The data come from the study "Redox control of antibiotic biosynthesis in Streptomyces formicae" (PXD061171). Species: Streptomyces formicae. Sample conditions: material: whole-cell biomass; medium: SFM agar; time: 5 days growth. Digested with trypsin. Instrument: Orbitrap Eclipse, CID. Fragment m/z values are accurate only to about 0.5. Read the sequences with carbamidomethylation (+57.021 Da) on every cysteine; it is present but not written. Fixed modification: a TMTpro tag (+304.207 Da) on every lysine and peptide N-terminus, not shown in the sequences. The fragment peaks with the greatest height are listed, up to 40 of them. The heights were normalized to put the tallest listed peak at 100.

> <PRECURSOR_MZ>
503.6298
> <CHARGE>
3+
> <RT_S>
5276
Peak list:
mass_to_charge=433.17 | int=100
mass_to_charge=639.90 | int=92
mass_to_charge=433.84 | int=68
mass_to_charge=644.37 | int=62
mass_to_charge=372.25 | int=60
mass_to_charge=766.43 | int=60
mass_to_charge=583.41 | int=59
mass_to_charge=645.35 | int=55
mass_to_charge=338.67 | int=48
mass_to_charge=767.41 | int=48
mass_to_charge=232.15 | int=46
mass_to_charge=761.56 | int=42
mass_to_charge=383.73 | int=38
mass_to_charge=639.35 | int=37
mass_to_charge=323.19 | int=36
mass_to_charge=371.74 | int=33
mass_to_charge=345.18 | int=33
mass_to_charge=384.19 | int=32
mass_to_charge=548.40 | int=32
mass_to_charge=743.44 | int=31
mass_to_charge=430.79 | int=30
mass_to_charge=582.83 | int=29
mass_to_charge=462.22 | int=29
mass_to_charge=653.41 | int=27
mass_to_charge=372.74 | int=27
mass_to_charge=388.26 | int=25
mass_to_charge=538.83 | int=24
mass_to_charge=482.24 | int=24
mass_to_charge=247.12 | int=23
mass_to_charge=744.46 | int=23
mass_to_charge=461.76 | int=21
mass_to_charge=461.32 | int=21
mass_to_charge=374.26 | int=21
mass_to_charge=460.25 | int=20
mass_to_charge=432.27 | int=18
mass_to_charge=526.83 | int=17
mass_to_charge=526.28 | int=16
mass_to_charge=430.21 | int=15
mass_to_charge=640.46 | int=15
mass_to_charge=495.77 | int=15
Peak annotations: y2 232.15, y6²⁺ 323.19, y3 345.18, y7²⁺ 372.25, b5²⁺ 433.17, b6²⁺ 461.76, b7²⁺ 526.28, b8²⁺ 582.83, b9²⁺ 639.35, y6 644.37, b3 653.41, y7 743.44, b4 766.43
Best candidate: NAYIVGELLGR
Confidence: 0.99
Modifications: only the fixed ones
Chemical formula: C62[13C]7H114N16[15N]2O19
Calculated monoisotopic mass: 1507.8683 Da
Precursor mass error: -0.5 ppm
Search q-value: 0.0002
From protein: L-lysine N6-monooxygenase MbtG (KY5_2922, A0A291Q817)
Protein positions: 399-409
Protein's organism: Streptomyces formicae
Observed mass: 1507.868 Da
Order not fixed by the main ion series: N1-Y3, G10-R11